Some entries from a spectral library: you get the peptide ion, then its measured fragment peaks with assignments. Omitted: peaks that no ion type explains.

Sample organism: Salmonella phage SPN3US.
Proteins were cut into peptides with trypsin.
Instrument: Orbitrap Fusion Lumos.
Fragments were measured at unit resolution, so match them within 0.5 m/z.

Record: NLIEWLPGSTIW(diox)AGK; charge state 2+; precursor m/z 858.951
147.16 85 <y_1>
159.13 141 <imm. W>
186.17 134 <y_2-H2O>
200.22 620 <a_2>
228.18 626 <b_2>
275.25 99 <y_3>
313.27 85 <a_3>
324.24 81 <b_3-NH3>
341.29 505 <b_3>
470.29 269 <b_4>
471.30 103 <b_4 isotope>
476.22 91 <y_4-NH3>
493.21 161 <y_4>
606.33 97 <y_5>
628.36 133 <a_5>
639.36 119 <b_5-NH3>
656.34 206 <b_5>
707.38 88 <y_6>
745.33 82 <y_13++>
769.47 94 <b_6>
851.45 97 <y_8>
930.49 77 <y_9-H2O>
948.50 999 <y_9>
992.57 168 <b_9-H2O>
1061.54 145 <y_10>
P(correct): 90%